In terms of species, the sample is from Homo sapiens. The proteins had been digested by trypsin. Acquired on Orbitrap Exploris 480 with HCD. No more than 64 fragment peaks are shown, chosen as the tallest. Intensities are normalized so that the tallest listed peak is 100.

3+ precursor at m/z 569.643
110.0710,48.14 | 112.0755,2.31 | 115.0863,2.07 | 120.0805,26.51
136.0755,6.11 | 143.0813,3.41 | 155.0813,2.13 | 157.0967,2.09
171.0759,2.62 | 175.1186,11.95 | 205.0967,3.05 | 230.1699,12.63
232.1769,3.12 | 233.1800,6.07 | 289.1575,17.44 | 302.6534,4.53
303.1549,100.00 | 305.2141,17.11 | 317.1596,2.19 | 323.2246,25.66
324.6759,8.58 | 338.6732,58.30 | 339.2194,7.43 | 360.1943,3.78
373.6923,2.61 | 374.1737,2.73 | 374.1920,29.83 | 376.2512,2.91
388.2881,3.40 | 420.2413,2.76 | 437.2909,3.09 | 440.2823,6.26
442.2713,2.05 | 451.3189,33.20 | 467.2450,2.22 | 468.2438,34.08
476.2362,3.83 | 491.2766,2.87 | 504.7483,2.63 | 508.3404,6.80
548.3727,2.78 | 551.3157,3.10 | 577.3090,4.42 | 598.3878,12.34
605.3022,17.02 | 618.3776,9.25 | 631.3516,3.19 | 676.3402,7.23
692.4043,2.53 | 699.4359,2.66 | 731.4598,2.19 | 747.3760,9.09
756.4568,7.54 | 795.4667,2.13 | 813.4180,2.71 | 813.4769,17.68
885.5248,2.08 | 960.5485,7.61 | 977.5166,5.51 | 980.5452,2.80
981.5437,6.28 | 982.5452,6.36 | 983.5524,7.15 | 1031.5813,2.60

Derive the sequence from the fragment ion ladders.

Precursor neutral mass is 1705.907 Da (m/z 569.643, charge state 3+).

For the y series, read from the C-terminus and start from water plus a proton (19.018):
y1 451.3189: +432.3011 = K(+304.21)
y2 598.3878: +147.0689 = F
y3 699.4359: +101.0481 = T
y4 756.4568: +57.0209 = G
y5 813.4769: +57.0201 = G
y6 960.5485: +147.0716 = F
y7 1031.5813: +71.0328 = A
Taking the last y ion from MH+ leaves 675.33 = residues not identified by this step

Stepping through the b ions from the N-terminus, beginning from a proton (1.007):
b1 468.2438: +467.2365 = M(+31.99) with the terminal +304.21
b2 605.3022: +137.0584 = H
b3 676.3402: +71.0380 = A
b4 747.3760: +71.0358 = A

[TMTpro]-M[Dioxidation]HAAFGGTFK[TMTpro] matches; calculated mass 1705.911 Da.

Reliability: very likely, 90%
Ions assigned: [(451.32, "y(1)"), (598.39, "y(2)"), (699.44, "y(3)"), (756.46, "y(4)"), (813.48, "y(5)"), (960.55, "y(6)"), (1031.58, "y(7)"), (468.24, "b(1)"), (605.30, "b(2)"), (303.15, "b(2)²⁺"), (676.34, "b(3)"), (338.67, "b(3)²⁺"), (747.38, "b(4)"), (374.19, "b(4)²⁺"), (476.24, "b(6)²⁺"), (504.75, "b(7)²⁺"), (795.47, "y(5)-H2O"), (577.31, "a(2)"), (115.09, "int AA-CO"), (143.08, "int AA"), (205.10, "int FG"), (110.07, "immonium H"), (120.08, "immonium F"), (305.21, "tag ion")]